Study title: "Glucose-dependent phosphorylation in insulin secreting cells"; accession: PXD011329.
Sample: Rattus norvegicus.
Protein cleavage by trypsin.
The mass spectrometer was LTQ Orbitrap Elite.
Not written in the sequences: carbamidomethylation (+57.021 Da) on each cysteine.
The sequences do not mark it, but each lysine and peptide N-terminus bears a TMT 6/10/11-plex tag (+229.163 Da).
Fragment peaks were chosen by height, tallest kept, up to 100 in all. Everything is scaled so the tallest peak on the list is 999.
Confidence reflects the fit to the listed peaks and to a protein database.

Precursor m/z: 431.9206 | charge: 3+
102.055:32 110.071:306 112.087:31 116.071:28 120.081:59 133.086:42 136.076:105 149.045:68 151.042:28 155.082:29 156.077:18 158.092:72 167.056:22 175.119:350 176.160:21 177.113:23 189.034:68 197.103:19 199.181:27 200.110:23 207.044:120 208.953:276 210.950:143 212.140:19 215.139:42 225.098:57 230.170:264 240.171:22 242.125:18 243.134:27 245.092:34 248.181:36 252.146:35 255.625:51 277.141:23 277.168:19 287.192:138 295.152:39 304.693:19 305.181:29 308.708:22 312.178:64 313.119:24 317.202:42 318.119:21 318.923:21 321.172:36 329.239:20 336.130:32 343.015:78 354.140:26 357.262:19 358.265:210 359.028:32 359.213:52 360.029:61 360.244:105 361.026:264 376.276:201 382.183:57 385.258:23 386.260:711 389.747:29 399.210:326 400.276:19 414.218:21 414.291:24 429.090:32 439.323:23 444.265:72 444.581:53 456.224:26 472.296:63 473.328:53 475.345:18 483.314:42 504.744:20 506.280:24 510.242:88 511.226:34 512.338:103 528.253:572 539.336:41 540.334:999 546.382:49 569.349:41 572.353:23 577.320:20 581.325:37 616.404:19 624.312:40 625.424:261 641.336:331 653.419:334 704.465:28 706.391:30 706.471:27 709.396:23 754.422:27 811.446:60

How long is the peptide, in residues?
A total of 10 residues.

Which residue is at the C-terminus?
Arginine, symbol R.

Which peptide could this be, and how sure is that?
{"GVPGLLESHR": 0.99}

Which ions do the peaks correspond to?
540.33 b4, 386.26 b2, 528.25 y4, 175.12 y1, 653.42 b5, 641.34 y5, 399.21 y3, 110.07 imm(H), 230.17 whole tag, 625.42 a5, 358.27 a2, 287.19 b1, 512.34 a4, 510.24 y4-18, 158.09 y1-17, 312.18 y2, 811.45 y7, 382.18 y3-17, 225.10 SH internal, 255.63 y4-18(2+), 215.14 LE-28 internal, 483.31 b3, 624.31 y5-17, 295.15 y2-17, 321.17 y5(2+), 511.23 y4-17, 336.13 ESH-18 internal, 102.06 imm(E), 112.09 imm(R-17), 155.08 PG internal, 754.42 y6, 243.13 LE internal, 354.14 ESH internal, 200.11 y3(2+), 197.10 SH-28 internal

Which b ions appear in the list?
b1, b2, b3, b4 and b5.

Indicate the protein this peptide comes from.
NOC2-like nucleolar associated transcriptional repressor (Noc2l, E9PTF3), residues 686 to 695; the same sequence is also encoded elsewhere (other genes: 1).

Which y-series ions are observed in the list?
y1, y2, y3, y4, y5, y6 and y7.

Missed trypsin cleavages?
No site was missed.